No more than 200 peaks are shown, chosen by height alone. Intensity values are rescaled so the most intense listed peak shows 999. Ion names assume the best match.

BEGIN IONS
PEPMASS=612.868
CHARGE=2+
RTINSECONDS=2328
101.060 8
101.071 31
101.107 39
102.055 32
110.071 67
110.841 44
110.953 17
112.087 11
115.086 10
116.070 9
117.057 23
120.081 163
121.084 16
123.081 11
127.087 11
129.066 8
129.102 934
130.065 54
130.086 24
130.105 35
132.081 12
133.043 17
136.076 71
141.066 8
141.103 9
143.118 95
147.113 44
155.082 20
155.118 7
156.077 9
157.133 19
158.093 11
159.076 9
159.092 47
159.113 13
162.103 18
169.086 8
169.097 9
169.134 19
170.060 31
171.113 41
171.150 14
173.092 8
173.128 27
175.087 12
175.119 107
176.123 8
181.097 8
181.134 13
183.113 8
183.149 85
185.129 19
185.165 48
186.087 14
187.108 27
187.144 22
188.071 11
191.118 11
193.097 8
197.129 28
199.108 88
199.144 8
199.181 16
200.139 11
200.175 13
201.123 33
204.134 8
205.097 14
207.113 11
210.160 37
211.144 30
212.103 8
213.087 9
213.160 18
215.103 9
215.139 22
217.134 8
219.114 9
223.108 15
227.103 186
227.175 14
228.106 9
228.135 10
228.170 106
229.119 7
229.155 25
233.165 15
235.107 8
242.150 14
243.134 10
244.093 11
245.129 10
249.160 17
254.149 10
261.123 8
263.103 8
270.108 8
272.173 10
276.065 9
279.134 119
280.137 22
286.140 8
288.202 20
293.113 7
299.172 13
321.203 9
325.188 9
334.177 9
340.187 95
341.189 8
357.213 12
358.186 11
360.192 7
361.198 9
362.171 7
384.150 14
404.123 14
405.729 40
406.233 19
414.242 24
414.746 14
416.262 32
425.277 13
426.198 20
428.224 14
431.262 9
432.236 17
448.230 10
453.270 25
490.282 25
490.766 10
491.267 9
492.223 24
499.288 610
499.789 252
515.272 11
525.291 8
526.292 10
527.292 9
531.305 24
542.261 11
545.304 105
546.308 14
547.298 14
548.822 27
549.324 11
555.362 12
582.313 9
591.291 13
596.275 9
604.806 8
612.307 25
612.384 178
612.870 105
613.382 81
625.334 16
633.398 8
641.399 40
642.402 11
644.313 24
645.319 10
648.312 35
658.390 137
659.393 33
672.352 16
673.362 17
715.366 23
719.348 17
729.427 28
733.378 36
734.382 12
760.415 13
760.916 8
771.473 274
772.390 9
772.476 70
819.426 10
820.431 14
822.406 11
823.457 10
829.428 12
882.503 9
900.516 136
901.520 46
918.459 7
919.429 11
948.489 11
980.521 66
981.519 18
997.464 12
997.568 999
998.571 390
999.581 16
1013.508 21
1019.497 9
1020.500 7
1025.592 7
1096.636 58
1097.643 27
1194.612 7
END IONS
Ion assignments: 175.119 y1 +R, 288.202 y2 +L, 416.262 y3 +Q, 545.304 y4 +E, 658.390 y5 +I, 771.473 y6 +L, 900.516 y7 +E, 997.568 y8 +P, 499.288 y8^2, 1096.636 y9 +V, 548.822 y9^2, 228.170 b2 +KV, 158.093 y1-NH3, 882.503 y7-H2O, 490.282 y8-H2O^2, 210.160 b2-H2O, 211.144 b2-NH3, 101.107 a1, 200.175 a2, 612.870 parent^2, 169.134 int(VP-CO), 197.129 int(VP), 199.108 int(PE-CO), 199.181 int(LI-CO), 215.139 int(EL-CO), 227.103 int(PE), 227.175 int(LI), 242.150 int(QL), 243.134 int(EL), 340.187 int(PEL), 453.270 int(PELI), 582.313 int(PELIE), 101.071 Imm-Q, 102.055 Imm-E, 112.087 Imm-R-NH3, 176.123 y1+i, 228.106 int(PE)+i, 341.189 int(PEL)+i, 499.789 y8^2+i, 546.308 y4+i, 549.324 y9^2+i, 659.393 y5+i, 772.476 y6+i, 901.520 y7+i, 998.571 y8+i, 999.581 y8+2i, 1097.643 y9+i
Likeliest peptide: KVPELIEQLR
Match probability: 0.99
Other contenders: none
Calculated mass: 1223.7238 Da
Intensity explained: 52%
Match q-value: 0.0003
Measured neutral mass: 1223.721 Da
Order taken from the database: none
Probably mixed in: GIEGSSLDVPENIVHSGK/3 at m/z 613.32, with 147.113 y1, 171.113 b2, 204.134 y2, 428.224 y4, 527.292 y5, 980.521 y9, 1194.612 y11

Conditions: The proteins had been digested by trypsin. Acquisition: HCD on Orbitrap Exploris 480.